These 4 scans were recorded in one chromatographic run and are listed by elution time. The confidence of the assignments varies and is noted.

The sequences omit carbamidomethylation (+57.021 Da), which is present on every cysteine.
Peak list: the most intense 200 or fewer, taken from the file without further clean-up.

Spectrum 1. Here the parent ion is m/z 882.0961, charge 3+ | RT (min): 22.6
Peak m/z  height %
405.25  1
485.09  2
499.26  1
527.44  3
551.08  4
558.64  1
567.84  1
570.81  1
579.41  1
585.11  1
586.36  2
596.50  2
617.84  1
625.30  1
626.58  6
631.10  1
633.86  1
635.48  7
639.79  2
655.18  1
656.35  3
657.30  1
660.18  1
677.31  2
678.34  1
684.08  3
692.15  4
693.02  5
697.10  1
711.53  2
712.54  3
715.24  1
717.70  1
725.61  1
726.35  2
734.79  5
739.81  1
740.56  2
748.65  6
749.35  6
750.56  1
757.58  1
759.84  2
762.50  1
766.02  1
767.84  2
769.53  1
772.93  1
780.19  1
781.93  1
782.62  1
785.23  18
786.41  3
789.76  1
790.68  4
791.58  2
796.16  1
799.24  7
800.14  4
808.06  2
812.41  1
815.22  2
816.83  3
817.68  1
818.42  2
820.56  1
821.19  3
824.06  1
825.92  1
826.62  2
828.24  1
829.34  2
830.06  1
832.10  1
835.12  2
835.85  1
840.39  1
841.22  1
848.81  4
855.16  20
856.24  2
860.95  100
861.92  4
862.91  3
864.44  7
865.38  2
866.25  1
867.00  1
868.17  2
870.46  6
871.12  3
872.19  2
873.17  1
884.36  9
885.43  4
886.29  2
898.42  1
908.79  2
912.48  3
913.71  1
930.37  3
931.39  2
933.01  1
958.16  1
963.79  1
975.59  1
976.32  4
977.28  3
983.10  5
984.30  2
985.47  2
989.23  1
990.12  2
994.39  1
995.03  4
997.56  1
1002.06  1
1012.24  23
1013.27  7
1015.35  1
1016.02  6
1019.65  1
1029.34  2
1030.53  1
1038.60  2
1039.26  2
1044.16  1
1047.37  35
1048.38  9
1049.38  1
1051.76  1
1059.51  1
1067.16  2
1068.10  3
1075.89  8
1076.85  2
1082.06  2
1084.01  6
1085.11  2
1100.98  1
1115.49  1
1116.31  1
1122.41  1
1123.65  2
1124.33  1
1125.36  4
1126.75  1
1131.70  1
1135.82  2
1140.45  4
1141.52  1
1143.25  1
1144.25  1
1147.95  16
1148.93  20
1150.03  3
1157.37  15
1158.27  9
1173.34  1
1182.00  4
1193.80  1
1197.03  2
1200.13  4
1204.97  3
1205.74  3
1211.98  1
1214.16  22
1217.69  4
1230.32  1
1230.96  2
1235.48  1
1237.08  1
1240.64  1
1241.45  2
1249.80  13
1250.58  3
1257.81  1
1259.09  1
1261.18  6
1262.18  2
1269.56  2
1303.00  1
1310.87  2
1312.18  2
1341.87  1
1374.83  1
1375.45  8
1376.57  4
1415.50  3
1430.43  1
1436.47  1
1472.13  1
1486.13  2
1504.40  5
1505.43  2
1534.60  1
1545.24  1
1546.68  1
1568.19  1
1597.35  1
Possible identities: {"ALGREEEVQKENLTAM[Oxidation]M[Dioxidation]DGYIAK": "90%"}
Error: +5.5 ppm
Fragment assignments: 976.32 y8+ | 1047.37 y9+ | 1375.45 y12+ | 816.83 y14++ | 930.37 y16++ | 995.03 y17++ | 656.35 b6+ | 785.23 b7+ | 884.36 b8+ | 1012.24 b9+ | 1140.45 b10+ | 1269.56 b11+ | 1075.89 b19++ | 1157.37 b20++ | 1214.16 b21++ | 1249.80 b22++ | 1148.93 b20-NH3++ or b20-H2O++ | 657.30 b6+ iso1 | 786.41 b7+ iso1 | 885.43 b8+ iso1 | 977.28 y8+ iso1 | 1013.27 b9+ iso1 | 1048.38 y9+ iso1 | 1141.52 b10+ iso1 | 1376.57 y12+ iso1

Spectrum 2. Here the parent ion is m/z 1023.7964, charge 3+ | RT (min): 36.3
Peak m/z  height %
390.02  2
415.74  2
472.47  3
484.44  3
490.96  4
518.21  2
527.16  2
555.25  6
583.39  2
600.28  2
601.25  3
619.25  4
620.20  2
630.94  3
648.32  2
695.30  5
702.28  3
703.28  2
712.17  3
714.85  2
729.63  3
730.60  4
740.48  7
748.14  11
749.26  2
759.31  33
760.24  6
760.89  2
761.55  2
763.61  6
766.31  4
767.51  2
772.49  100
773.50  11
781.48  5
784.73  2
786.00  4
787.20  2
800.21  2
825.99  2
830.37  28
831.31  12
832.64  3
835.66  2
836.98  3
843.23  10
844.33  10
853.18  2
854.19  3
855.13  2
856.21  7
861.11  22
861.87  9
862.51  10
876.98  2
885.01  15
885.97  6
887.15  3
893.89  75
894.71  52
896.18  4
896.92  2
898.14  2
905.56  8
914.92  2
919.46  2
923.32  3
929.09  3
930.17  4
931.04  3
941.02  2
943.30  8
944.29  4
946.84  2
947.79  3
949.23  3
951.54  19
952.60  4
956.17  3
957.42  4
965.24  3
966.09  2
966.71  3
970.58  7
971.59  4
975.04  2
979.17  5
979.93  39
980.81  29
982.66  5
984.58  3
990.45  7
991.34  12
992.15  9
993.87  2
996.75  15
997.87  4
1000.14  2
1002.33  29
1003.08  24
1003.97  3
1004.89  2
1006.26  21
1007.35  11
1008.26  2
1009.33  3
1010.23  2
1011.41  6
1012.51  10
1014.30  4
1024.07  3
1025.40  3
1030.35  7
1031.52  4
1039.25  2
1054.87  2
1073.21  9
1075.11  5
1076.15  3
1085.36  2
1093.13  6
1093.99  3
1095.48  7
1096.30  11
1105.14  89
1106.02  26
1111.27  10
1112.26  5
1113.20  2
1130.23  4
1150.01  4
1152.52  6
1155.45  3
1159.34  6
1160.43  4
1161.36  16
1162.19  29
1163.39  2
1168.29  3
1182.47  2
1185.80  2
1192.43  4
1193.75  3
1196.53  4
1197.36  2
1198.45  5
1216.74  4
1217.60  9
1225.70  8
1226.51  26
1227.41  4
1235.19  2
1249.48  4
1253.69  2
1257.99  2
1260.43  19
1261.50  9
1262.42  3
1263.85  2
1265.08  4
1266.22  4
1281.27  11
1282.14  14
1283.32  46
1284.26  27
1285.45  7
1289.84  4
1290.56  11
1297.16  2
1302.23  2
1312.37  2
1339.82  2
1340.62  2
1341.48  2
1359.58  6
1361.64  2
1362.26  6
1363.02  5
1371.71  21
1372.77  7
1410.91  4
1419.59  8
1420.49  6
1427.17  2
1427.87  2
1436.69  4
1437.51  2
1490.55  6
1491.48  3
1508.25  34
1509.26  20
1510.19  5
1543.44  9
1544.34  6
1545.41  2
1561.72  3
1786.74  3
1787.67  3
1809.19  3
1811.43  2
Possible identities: {"TPEYQELYSGDPQW[Oxidation]VTESIAGM[Oxidation]AHDGR": "85%"}
Error: +7.0 ppm
Fragment assignments: 555.25 y5+ | 702.28 y6+ | 759.31 y7+ | 830.37 y8+ | 943.30 y9+ | 1030.35 y10+ | 1159.34 y11+ | 1260.43 y12+ | 1359.58 y13+ | 1786.74 y16+ | 893.89 y16++ | 951.54 y17++ | 979.93 y18++ | 1105.14 y20++ | 1161.36 y21++ | 1226.51 y22++ | 1290.56 y23++ | 1371.71 y24++ | 619.25 b5+ | 748.14 b6+ | 861.11 b7+ | 1111.27 b9+ | 1168.29 b10+ | 1283.32 b11+ | 1508.25 b13+ | 905.56 b15++ | 772.49 y14-H2O++ | 843.23 b7-H2O+ | 1006.26 b8-H2O+ | 620.20 b5+ iso1 | 749.26 b6+ iso1 | 760.24 y7+ iso1 | 831.31 y8+ iso1 | 944.29 y9+ iso1 | 1007.35 b8-H2O+ iso1 | 1031.52 y10+ iso1 | 1112.26 b9+ iso1 | 1160.43 y11+ iso1 | 1261.50 y12+ iso1 | 1284.26 b11+ iso1 | 1509.26 b13+ iso1 | 1787.67 y16+ iso1

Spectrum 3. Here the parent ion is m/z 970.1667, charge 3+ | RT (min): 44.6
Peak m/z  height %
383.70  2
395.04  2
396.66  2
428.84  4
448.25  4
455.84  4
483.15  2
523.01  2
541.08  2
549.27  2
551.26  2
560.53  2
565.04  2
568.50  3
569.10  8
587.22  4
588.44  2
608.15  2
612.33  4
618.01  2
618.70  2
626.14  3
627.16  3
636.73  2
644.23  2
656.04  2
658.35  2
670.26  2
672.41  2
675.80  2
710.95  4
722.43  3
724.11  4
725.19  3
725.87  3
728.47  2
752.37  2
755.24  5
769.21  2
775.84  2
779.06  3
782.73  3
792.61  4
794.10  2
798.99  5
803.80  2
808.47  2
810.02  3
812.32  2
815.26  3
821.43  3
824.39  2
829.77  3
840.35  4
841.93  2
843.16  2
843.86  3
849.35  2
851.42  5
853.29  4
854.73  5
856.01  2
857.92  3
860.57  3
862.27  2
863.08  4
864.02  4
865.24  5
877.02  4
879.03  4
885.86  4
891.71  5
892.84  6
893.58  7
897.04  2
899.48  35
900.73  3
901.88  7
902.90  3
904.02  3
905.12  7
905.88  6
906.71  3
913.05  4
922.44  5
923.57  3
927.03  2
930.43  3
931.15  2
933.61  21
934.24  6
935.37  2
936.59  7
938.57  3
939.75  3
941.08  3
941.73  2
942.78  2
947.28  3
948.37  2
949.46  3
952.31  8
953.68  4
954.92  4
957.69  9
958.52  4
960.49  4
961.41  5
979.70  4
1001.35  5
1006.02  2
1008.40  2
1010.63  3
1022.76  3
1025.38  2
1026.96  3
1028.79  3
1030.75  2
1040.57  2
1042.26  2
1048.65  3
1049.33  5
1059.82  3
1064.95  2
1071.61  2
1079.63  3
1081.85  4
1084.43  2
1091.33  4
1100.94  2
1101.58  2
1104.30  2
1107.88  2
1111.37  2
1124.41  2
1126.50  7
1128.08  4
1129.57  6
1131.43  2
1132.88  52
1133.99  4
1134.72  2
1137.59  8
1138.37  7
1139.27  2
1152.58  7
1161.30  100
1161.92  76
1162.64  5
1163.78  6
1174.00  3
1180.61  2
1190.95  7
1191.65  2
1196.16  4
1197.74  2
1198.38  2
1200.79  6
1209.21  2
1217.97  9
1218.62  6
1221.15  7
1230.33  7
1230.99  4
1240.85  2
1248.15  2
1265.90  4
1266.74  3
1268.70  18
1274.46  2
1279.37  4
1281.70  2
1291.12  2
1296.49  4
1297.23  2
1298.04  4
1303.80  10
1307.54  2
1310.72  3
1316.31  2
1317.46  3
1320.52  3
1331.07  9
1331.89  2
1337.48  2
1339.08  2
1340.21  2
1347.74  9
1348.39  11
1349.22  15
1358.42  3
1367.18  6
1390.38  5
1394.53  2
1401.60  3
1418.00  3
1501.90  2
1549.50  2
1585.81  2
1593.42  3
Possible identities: {"IVCTIGPASESVETLVKLM[Oxidation]NAGM[Dioxidation]NVAR": "35%"}
Fragment assignments: 1132.88 y21++ | 1161.30 y22++ | 1217.97 y23++ | 1268.70 y24++ | 1348.39 y25++ | 899.48 b9+

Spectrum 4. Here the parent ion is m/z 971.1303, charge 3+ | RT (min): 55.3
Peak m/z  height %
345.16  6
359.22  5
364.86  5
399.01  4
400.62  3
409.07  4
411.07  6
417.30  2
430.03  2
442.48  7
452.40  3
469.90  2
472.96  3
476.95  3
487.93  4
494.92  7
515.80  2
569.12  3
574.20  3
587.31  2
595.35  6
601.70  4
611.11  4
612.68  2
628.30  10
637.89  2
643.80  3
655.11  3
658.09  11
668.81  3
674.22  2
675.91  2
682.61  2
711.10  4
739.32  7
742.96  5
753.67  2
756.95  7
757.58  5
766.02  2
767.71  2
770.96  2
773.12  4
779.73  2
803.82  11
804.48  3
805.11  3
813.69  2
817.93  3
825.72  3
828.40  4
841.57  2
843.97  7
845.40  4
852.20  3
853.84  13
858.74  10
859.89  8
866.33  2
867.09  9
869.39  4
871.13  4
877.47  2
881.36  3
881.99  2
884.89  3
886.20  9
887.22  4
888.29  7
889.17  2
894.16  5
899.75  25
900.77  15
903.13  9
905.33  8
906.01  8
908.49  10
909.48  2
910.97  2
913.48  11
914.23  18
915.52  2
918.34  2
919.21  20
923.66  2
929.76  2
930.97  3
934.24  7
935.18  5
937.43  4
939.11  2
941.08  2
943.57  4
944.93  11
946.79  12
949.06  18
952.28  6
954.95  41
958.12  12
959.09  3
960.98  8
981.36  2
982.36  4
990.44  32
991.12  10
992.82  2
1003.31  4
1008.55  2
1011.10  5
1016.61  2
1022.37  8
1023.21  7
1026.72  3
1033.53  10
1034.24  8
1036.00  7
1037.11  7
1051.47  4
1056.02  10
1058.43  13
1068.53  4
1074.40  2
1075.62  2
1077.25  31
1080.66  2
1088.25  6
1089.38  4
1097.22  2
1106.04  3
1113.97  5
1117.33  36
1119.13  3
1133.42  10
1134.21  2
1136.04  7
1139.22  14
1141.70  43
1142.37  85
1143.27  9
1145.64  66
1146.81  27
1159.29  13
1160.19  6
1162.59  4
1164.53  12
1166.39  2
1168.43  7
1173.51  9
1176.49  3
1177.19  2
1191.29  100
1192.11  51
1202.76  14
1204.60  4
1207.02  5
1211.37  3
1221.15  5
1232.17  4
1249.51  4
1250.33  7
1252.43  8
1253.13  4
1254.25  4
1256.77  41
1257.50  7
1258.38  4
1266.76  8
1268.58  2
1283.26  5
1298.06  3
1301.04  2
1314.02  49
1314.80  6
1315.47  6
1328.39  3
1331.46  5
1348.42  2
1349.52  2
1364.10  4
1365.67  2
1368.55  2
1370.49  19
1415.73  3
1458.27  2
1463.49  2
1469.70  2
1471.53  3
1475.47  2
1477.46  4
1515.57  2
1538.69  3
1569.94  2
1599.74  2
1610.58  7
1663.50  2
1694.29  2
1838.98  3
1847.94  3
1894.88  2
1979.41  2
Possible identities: {"VAINMVESSAAMVNEEDM[Oxidation]LGALMFGHK as its M+1 isotope": "60%", "VAINMVESSAAMVNEEDMLGALM[Oxidation]FGHK as its M+1 isotope": "25%", "VAINMVESSAAM[Oxidation]VNEEDMLGALMFGHK as its M+1 isotope": "10%"}
Too few site-determining ions to place the modification firmly.
Fragment assignments, assuming the first: 853.84 y15++ | 919.21 y16++ | 954.95 y17++ | 990.44 y18++ | 1077.25 y20++ | 1142.37 y21++ | 1191.29 y22++ | 1256.77 y23++ | 1370.49 y25++ | 628.30 b6+ | 1204.60 b12+ | 913.48 b9-H2O+ | 914.23 y25+++ or b9-NH3+ | 1314.02 y24++ or b25++

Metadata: Material from Trichococcus patagoniensis was analysed. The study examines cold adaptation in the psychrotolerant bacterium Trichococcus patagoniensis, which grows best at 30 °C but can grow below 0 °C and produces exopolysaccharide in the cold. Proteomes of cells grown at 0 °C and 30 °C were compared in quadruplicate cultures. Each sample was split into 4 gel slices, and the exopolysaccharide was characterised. Experimental condition: strain: DSM 18806T; material: cells; treatment: growth at 0 °C; extract: French press lysate, in-gel tryptic digest; fraction: gel slice b. Cleavage enzyme: trypsin. MS/MS on LTQ Orbitrap, fragmentation by CID. Low-resolution MS/MS; allow 0.5 m/z on fragment masses.